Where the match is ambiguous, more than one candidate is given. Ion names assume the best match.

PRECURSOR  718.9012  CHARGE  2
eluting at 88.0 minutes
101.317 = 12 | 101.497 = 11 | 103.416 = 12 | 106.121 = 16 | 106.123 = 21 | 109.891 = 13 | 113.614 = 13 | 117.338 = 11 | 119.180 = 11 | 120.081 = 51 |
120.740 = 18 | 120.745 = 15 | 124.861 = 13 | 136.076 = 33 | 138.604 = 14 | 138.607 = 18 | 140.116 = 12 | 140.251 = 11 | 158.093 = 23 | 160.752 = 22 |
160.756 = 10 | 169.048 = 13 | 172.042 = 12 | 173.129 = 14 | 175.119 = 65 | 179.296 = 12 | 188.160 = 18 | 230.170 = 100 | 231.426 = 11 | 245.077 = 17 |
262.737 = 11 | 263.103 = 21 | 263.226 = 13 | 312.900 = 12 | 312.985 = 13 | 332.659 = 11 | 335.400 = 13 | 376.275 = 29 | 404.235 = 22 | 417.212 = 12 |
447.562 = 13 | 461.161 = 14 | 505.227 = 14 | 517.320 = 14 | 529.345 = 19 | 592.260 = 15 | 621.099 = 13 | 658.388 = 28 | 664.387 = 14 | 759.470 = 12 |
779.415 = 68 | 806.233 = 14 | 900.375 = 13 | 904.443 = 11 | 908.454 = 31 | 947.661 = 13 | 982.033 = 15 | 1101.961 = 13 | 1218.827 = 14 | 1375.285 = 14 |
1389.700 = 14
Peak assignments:
230.170	whole tag
779.415	b5
175.119	y1
120.081	imm. F
908.454	b6
658.388	y6
158.093	y1-NH3
404.235	b2
529.345	y5
664.387	b4
505.227	int. LFDE
517.320	b3
Best candidate: [+229.1629]-SSLFDELVAAR
Certainty: 99%
PTMs: a TMT 6/10/11-plex tag on the N-terminus | Calculated mass: 1435.7874 Da | Intensity explained: 39% | Bond coverage: 6 of 10 | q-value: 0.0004 | Protein match: EG:152A3.5 protein (Fbgn0003116;pn protein) (pn, O18399) | Order taken from the database: S1-S2, L7-A10

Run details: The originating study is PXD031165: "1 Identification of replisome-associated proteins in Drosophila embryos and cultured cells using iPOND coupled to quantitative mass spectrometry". Sample from Drosophila melanogaster. Sample details: material: whole embryos; time: 3-5 h after egg laying (post-MZT); extract: iPOND streptavidin pull-down of EdU-labelled nascent chromatin; multiplexed conditions: EdU pulse and thymidine chase replicates. Proteolytic enzyme: trypsin. Fragmented by HCD.